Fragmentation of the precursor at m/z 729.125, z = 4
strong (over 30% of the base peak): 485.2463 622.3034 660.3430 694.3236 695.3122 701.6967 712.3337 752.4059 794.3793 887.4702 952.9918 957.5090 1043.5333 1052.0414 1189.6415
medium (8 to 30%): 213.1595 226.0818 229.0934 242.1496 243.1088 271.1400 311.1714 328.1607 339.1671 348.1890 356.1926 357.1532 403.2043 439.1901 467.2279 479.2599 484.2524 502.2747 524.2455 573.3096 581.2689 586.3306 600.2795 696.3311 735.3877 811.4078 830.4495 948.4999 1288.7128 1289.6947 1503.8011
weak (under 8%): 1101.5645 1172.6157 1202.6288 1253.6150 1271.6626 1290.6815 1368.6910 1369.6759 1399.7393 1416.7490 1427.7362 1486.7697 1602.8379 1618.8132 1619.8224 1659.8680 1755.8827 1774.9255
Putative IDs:
  QNLQGGNVPTMNGVSQVLQNVLHHSNK	confident
Mods: none
Chemical formula: C122H201N41O40S
Monoisotopic mass: 2912.4675 Da
Bond coverage: 16 of 26
From protein: Probable JmjC domain-containing histone demethylation protein 2C (Jmjd1c, Q69ZK6)
Location: 1750-1776
Organism: Mus musculus
Precursor neutral mass: 2912.471 Da
Residues the ladder does not order: Q1-N2, G5-N7, P9-T10, G13-V14, S15-Q16, L18-Q19, N20-V21, S25-K27
Fragment ions:
226.0818: b2-17
229.0934: int. GGN
242.1496: int. LQ
243.1088: b2
271.1400: int. GNV
311.1714: int. NVP
328.1607: int. GGNV
339.1671: b3-17
348.1890: y3
356.1926: b3
357.1532: int. QGGN
467.2279: b4-17
484.2524: b4
485.2463: y4
524.2455: b5-17
581.2689: b6-17
600.2795: int. PTMNGV
622.3034: y5
694.3236: b7-18
695.3122: b7-17
701.6967: y19^3
712.3337: b7
735.3877: y6
752.4059: y13^2
794.3793: b8-17
811.4078: b8
830.4495: y15^2
887.4702: y16^2
948.4999: y8
952.9918: y17^2
1043.5333: y19-17^2
1052.0414: y19^2
1172.6157: y10-17
1189.6415: y10
1288.7128: y11
1399.7393: y12-17
1486.7697: y13-17
1503.8011: y13
Another precursor seems to contribute: LVSGVLGSALSTGSPSLSAVGNGR, charge 3, m/z 729.40; its peaks: b2 213.1595, y4 403.2043, y5 502.2747, y6 573.3096, y7 660.3430, y10 957.5090, y12 1101.5645

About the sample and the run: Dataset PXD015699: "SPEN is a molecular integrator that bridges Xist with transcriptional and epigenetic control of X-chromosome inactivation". The biological source of the sample is Mus musculus. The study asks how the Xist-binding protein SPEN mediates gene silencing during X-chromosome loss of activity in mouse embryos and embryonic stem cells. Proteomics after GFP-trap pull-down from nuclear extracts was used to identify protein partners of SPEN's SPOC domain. Recorded for this sample: material: nuclear extract; extract: GFP-trap immunoprecipitate. The enzyme used for digestion was trypsin. Acquisition details: instrument Q Exactive HF-X, fragmentation HCD.